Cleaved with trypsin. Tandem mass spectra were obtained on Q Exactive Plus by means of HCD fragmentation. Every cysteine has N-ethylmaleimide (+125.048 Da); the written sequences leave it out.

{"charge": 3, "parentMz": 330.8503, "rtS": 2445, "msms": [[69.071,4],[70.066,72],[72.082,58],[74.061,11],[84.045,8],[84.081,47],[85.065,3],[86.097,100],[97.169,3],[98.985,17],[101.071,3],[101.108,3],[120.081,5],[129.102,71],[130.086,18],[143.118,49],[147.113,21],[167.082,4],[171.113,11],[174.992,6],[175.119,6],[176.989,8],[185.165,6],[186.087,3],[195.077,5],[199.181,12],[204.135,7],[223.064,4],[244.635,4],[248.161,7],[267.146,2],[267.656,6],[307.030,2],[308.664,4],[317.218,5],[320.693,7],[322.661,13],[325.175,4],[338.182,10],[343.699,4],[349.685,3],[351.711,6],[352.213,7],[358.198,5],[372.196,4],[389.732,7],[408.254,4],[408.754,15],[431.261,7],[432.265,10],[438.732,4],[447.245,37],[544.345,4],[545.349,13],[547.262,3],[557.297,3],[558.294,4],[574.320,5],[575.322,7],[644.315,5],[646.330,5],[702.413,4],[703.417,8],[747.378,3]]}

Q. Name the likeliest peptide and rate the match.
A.
  PDRFQVTK	near certain, 99%

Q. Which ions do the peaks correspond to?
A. 70.07 = imm P, 72.08 = imm V, 74.06 = y1^2+, 84.05 = imm Q-NH3, 84.08 = imm K-NH3, 101.07 = imm Q, 101.11 = imm K, 120.08 = imm F, 129.10 = y1-H2O, 130.09 = y1-NH3, 147.11 = y1, 195.08 = b2-H2O, 248.16 = y2, 322.66 = b5^2+, 325.18 = prec-NH3^3+, 372.20 = b6^2+, 389.73 = y6^2+, 438.73 = y7-NH3^2+, 447.25 = y7^2+, 547.26 = int(DRFQ), 644.32 = b5

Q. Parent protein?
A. Kazachoc, isoform D (kcc, Q8MLQ5), residues 2 to 9.